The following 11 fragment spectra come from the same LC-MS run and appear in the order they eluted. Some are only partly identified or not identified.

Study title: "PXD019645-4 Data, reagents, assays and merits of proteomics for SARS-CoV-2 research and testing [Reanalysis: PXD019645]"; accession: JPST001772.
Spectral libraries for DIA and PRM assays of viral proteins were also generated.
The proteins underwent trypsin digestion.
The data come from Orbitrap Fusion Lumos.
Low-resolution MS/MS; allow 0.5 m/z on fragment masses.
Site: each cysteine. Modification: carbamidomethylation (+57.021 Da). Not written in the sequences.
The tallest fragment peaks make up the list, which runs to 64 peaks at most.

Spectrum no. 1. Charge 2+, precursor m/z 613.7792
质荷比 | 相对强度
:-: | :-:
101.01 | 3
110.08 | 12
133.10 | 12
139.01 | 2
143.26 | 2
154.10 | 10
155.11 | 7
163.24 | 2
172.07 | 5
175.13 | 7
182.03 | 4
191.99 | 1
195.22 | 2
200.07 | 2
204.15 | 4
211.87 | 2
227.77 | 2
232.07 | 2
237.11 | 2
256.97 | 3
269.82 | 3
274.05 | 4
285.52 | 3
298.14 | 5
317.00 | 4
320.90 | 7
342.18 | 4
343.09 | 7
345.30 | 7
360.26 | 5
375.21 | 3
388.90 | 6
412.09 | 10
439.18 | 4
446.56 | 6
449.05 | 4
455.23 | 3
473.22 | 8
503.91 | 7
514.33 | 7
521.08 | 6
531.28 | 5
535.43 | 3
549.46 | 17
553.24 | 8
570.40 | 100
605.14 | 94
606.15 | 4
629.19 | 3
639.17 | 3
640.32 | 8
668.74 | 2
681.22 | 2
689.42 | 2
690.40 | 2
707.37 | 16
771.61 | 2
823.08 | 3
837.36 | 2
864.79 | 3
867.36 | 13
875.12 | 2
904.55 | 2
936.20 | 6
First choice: QACCHPQAVR
Confidence: 99%
Modifications: only the fixed ones
Observed mass: 1225.544 Da
Peak identities: 570.40: y(5), 605.14: precursor-18(2+), 707.37: y(6), 867.36: y(7), 110.08: imm H, 553.24: y(5)-17, 473.22: y(4), 640.32: b(5)-17, 343.09: b(3)-17, 345.30: y(3), 175.13: y(1), 172.07: a(2), 360.26: b(3), 274.05: y(2), 182.03: b(2)-18, 342.18: b(3)-18, 455.23: y(4)-18, 639.17: b(5)-18, 101.01: a(1), 690.40: y(6)-17, 200.07: b(2)

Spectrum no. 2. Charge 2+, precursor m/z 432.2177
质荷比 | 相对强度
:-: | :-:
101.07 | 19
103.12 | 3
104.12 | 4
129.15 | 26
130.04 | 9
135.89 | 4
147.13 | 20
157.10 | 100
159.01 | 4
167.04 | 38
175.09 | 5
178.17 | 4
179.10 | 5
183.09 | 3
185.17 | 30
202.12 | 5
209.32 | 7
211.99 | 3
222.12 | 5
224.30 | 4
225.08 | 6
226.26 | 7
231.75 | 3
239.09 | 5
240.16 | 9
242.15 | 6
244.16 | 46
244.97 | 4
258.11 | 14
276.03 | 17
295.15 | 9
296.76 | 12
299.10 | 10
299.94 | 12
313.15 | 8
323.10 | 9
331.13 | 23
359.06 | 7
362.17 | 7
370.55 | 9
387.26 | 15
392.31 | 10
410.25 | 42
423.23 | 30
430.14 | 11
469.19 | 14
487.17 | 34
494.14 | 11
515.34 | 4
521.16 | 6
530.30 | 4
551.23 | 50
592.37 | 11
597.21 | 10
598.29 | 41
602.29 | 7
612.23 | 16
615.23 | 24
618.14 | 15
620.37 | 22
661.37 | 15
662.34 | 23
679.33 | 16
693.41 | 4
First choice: ALQGAM(+15.99)EK
Confidence: 99%
Modifications: oxidation on M6
Observed mass: 862.421 Da
Peak identities: 157.10: a(2), 551.23: y(5), 167.04: b(2)-18, 185.17: b(2), 129.15: y(1)-18, 662.34: y(6)-17, 147.13: y(1), 276.03: y(2) or y(5)(2+), 679.33: y(6), 494.14: y(4), 295.15: b(3)-18, 313.15: b(3)

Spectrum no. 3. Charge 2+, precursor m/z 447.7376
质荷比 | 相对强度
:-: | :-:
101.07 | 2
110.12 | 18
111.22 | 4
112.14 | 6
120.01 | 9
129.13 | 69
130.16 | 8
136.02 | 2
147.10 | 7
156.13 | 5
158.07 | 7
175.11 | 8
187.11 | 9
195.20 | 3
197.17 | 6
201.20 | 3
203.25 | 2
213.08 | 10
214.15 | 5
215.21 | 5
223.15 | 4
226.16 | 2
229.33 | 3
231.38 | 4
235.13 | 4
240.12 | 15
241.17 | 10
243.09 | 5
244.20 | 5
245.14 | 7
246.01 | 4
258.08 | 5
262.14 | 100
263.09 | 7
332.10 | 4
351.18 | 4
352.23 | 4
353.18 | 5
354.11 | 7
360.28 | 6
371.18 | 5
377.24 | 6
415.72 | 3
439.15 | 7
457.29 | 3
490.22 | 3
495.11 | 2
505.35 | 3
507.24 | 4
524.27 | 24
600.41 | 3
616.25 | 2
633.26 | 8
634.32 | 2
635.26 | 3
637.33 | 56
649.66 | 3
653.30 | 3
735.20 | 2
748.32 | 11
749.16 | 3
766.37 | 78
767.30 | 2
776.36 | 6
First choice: KEIDFSR
Confidence: 65%
Runners-up: KEIFDSR (30%)
The order of two neighbouring residues is in doubt.
Observed mass: 893.461 Da
Peak identities for the leading candidate: 262.14: y(2), 766.37: y(6), 637.33: y(5), 524.27: y(4), 240.12: b(2)-18, 748.32: y(6)-18, 120.01: imm F, 175.11: y(1), 633.26: b(5), 245.14: y(2)-17, 158.07: y(1)-17, 354.11: b(3)-17, 258.08: b(2), 353.18: b(3)-18, 371.18: b(3), 507.24: y(4)-17, 749.16: y(6)-18 isotope, 634.32: b(5) isotope, 767.30: y(6) isotope, 101.07: a(1), 616.25: b(5)-17

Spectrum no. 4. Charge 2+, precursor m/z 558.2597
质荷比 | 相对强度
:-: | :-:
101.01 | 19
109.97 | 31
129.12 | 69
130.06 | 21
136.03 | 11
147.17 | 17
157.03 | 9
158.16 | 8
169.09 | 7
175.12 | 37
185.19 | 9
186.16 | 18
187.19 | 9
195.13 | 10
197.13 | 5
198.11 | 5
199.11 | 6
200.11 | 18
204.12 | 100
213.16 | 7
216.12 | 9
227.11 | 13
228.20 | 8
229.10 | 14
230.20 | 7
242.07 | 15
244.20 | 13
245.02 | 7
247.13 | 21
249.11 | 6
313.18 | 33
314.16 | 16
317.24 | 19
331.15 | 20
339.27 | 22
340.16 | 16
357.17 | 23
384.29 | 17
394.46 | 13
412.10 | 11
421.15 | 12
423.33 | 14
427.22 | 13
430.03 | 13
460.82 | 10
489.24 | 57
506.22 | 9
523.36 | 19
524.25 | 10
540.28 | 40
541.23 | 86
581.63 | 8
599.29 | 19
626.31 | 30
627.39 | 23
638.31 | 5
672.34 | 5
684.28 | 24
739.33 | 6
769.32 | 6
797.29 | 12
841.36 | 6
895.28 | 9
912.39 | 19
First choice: (-17.03)-QYSQHGLDGK
Confidence: 99%
Modifications: cyclisation to pyroglutamate on the N-terminus
Observed mass: 1114.505 Da
Peak identities: 204.12: y(2), 129.12: y(1)-18, 489.24: y(5), 109.97: imm H, 626.31: y(6), 684.28: b(6), 247.13: a(2), 912.39: b(8), 599.29: a(5), 186.16: y(2)-18, 147.17: y(1), 797.29: b(7), 136.03: imm Y, 895.28: b(8)-17, 841.36: y(8), 769.32: a(7)

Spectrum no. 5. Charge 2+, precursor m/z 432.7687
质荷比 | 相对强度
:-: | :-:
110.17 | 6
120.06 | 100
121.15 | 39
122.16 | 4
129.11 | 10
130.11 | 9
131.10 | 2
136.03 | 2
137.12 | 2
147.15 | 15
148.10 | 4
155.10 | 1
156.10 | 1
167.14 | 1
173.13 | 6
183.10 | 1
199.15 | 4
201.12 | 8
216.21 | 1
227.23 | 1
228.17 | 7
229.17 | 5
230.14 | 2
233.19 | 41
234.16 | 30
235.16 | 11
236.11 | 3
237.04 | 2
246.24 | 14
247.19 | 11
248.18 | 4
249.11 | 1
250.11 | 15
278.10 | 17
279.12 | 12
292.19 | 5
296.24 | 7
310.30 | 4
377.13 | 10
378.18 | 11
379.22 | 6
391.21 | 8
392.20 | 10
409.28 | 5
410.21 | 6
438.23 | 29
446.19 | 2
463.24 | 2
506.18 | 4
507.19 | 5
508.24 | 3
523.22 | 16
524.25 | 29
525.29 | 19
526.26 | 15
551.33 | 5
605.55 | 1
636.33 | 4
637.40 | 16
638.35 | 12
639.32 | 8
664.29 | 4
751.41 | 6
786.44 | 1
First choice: LSLLPGHK
Confidence: 98%
Modifications: none
Observed mass: 863.523 Da
Peak identities: 438.23: y(4), 524.25: b(5), 147.15: y(1), 129.11: y(1)-18, 201.12: b(2), 296.24: b(3)-18, 173.13: a(2), 110.17: imm H, 751.41: y(7), 551.33: y(5), 409.28: b(4)-18, 664.29: y(6), 506.18: b(5)-18

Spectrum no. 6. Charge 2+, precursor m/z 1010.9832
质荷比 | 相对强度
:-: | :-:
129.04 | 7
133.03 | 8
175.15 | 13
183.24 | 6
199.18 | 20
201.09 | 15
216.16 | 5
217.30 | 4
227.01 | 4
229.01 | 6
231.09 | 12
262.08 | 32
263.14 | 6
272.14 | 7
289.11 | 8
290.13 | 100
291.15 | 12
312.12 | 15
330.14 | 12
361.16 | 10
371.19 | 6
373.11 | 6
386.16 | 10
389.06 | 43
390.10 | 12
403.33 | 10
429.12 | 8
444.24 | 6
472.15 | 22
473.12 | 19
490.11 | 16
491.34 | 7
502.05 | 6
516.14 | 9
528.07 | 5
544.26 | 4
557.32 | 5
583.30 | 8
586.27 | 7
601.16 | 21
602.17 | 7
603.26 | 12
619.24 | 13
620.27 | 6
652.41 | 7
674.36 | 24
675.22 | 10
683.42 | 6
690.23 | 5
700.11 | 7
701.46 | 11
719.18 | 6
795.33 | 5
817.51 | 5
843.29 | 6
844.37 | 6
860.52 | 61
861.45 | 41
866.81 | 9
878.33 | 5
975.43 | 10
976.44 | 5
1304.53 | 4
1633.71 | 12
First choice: CEVTEVSKLDGEASINNR
Confidence: 99%
Modifications: only the fixed ones
Observed mass: 2019.952 Da
Peak identities: 290.13: b(2), 860.52: y(8), 389.06: b(3), 861.45: y(8) isotope, 262.08: a(2), 674.36: y(6), 472.15: b(4)-18, 601.16: b(5)-18, 490.11: b(4), 175.15: y(1), 619.24: b(5), 390.10: b(3) isotope, 603.26: y(5), 675.22: y(6) isotope, 975.43: y(9), 403.33: y(3), 386.16: y(3)-17, 361.16: a(3), 516.14: y(4), 866.81: y(16)(2+) or b(16)(2+), 289.11: y(2), 133.03: a(1), 700.11: b(6)-18, 586.27: y(5)-17, 652.41: y(12)(2+), 602.17: b(5)-18 isotope, 371.19: b(3)-18, 620.27: b(5) isotope, 843.29: y(8)-17, 976.44: y(9) isotope, 690.23: a(6)

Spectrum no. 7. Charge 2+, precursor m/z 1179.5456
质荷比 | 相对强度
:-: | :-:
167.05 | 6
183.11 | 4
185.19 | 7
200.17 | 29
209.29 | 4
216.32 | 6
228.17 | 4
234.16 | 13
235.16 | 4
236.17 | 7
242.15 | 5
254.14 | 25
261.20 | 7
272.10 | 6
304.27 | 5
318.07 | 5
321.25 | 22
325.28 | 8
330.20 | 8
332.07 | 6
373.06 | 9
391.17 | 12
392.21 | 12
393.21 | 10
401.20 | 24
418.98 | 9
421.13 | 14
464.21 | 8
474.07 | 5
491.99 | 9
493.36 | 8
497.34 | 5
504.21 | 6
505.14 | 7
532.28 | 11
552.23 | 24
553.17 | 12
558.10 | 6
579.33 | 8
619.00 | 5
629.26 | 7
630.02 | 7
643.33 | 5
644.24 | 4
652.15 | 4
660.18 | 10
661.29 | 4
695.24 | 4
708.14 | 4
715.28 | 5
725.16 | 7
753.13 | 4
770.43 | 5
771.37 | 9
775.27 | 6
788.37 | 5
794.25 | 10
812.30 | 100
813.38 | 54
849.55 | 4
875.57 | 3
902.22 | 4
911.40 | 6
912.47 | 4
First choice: NLPSSFLQQTCGNVPYCASSK
Confidence: 90%
Modifications: only the fixed ones
Observed mass: 2357.077 Da
Peak identities: 812.30: y(7), 813.38: y(7) isotope, 200.17: a(2), 552.23: y(5), 321.25: y(3), 234.16: y(2), 392.21: y(4), 325.28: b(3), 629.26: b(6)-17, 911.40: y(8), 715.28: y(6), 912.47: y(8) isotope, 228.17: b(2)

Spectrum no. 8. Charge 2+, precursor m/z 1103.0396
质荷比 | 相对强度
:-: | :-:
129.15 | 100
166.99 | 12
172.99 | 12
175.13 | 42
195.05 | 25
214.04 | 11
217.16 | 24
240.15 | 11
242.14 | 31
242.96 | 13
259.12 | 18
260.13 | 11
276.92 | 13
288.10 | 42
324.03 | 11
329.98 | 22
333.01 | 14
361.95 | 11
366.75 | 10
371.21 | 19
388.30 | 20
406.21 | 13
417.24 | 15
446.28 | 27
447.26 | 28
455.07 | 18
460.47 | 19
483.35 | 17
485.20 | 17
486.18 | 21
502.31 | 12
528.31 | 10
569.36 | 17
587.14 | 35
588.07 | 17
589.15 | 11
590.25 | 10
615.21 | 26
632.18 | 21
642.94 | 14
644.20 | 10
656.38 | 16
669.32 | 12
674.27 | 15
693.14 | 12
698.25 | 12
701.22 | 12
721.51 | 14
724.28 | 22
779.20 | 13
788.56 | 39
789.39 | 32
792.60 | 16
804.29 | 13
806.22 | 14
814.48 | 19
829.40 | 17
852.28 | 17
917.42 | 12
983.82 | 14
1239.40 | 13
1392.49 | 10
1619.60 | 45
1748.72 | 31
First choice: TDLKENIEMTIENQEELR
Confidence: 99%
Modifications: none
Observed mass: 2204.065 Da
Peak identities: 175.13: y(1), 288.10: y(2), 788.56: y(6), 587.14: b(5), 217.16: b(2), 329.98: b(3), 814.48: b(7), 588.07: b(5) isotope, 569.36: b(5)-18, 656.38: y(5)-18, 674.27: y(5), 417.24: y(3), 701.22: b(6), 917.42: y(7), 528.31: y(4)-18

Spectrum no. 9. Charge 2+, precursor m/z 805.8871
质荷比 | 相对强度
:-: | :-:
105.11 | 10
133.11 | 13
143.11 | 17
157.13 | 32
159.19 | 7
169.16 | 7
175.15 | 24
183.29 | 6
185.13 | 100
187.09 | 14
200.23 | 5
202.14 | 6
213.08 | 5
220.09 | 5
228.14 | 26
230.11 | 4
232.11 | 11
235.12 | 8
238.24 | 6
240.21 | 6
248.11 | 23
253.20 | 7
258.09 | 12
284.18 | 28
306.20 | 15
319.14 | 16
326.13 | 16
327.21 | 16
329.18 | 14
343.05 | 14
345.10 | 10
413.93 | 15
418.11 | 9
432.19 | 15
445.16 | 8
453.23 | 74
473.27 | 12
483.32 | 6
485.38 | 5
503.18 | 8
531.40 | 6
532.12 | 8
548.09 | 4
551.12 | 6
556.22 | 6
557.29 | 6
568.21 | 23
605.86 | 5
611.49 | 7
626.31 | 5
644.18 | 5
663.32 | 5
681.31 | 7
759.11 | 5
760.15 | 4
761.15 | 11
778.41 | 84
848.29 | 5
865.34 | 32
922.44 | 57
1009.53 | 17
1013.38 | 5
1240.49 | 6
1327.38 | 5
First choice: LAVSCASGSPLDFMR
Confidence: 99%
Modifications: only the fixed ones
Observed mass: 1609.760 Da
Peak identities: 185.13: b(2), 778.41: y(6), 453.23: y(3), 922.44: y(8), 865.34: y(7), 157.13: a(2) or y(1)-18, 284.18: b(3), 175.15: y(1), 568.21: y(4), 1009.53: y(9), 306.20: y(2), 503.18: a(5), 681.31: y(5), 1240.49: y(11), 531.40: b(5), 663.32: y(5)-18

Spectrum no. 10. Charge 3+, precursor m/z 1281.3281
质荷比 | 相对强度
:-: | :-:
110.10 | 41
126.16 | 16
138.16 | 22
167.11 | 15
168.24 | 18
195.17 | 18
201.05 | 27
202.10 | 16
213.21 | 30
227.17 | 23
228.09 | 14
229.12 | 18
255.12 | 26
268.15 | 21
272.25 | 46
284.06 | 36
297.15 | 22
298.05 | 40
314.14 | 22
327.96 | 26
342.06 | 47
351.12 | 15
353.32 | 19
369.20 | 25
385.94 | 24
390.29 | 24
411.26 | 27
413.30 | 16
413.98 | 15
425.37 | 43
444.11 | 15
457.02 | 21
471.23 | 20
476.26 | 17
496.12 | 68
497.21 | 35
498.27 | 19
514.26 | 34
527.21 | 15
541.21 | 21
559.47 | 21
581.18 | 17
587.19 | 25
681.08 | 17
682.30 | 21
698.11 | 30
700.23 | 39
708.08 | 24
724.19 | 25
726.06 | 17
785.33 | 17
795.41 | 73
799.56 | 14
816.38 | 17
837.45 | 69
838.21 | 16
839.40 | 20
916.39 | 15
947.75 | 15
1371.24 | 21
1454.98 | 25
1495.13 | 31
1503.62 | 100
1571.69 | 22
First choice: DIITAWHPPAPLPSPGTTAPRPSSIPAPAEAEAWSPR
Confidence: 90%
Modifications: none
Observed mass: 3840.962 Da
Peak identities: 1503.62: y(30)(2+), 837.45: b(7), 496.12: b(5)-18, 342.06: b(3), 272.25: y(2), 110.10: imm H, 700.23: b(6), 514.26: b(5), 698.11: y(13)(2+) or y(20)(3+), 201.05: a(2), 255.12: y(2)-17, 1454.98: y(29)(2+), 1571.69: y(31)(2+), 314.14: a(3), 682.30: b(6)-18, 229.12: b(2), 816.38: y(7), 527.21: y(4)-18, 916.39: b(8)-18

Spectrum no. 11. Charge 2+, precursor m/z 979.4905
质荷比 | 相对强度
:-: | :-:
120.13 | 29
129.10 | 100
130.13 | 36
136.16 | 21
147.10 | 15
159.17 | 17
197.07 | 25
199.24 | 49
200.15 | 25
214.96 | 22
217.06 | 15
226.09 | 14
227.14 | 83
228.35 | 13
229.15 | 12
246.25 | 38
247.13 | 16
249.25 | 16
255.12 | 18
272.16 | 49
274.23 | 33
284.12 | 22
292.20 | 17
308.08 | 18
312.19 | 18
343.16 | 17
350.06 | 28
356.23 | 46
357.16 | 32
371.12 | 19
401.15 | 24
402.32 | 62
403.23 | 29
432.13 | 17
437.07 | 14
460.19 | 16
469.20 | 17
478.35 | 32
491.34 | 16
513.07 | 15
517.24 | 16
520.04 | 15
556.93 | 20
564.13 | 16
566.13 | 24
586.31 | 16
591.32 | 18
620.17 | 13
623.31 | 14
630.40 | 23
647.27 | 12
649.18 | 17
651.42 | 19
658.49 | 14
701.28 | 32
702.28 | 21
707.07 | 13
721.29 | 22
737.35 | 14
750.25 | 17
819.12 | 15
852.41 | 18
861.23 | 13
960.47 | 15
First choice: KYWLTCFEEALDGVVK
Confidence: 99%
Modifications: only the fixed ones
Observed mass: 1956.966 Da
Peak identities: 129.10: y(1)-18, 402.32: y(4), 246.25: y(2), 274.23: b(2)-18, 478.35: b(3), 701.28: y(7), 120.13: imm F, 630.40: y(6), 136.16: imm Y, 852.41: b(6), 591.32: b(4), 159.17: imm W, 292.20: b(2), 517.24: y(5), 460.19: b(3)-18, 147.10: y(1)